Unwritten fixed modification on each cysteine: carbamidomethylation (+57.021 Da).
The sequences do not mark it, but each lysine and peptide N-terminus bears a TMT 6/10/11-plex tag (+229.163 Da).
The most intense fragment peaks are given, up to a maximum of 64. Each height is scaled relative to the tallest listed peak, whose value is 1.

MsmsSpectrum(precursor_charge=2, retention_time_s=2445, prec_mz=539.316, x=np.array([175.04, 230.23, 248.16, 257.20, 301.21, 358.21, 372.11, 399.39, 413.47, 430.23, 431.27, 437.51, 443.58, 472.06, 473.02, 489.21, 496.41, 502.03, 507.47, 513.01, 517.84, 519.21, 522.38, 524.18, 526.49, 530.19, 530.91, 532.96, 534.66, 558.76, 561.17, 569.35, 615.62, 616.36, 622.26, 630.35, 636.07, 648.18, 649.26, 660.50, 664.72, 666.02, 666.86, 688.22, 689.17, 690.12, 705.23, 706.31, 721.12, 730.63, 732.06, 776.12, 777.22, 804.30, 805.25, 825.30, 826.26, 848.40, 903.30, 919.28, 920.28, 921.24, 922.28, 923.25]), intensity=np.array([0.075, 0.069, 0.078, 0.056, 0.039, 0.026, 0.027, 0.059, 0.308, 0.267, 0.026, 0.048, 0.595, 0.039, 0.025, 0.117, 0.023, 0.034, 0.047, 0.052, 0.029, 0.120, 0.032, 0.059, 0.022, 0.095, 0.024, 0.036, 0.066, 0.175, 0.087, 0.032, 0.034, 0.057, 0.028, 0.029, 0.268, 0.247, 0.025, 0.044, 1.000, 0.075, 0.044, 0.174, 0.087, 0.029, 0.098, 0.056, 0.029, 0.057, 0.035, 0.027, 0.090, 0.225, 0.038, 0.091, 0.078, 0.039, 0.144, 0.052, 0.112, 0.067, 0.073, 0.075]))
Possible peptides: {"AAFEGVVR": 0.99}
Modifications: only the fixed ones | Chemical formula: C46[13C]4H81N12[15N]O13 | Explained intensity: 28% | Backbone bonds with an ion: 7 of 7 | Source protein: Metabotropic glutamate receptor 2 (Grm2, Q14BI2) | Protein's organism: Mus musculus | Observed mass: 1076.617 Da | Residues the ladder does not order: none
Assignments: {"y(4)": 430.23, "b(4)": 648.18, "b(6)": 804.30, "y(6)-H2O": 688.22, "b(7)": 903.30, "b(3)": 519.21, "b(5)": 705.23, "precursor-H2O++": 530.19, "y(7)": 777.22, "y(6)-H2O isotope": 689.17, "y(1)": 175.04, "b(1)": 301.21, "b(6) isotope": 805.25, "b(2)": 372.11, "y(4) isotope": 431.27, "b(4) isotope": 649.26}

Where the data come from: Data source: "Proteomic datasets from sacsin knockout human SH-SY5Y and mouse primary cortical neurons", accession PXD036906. Origin (species): Mus musculus. Digestion enzyme: trypsin. Fragmented using CID. MS2 resolution: low (0.5 m/z tolerance).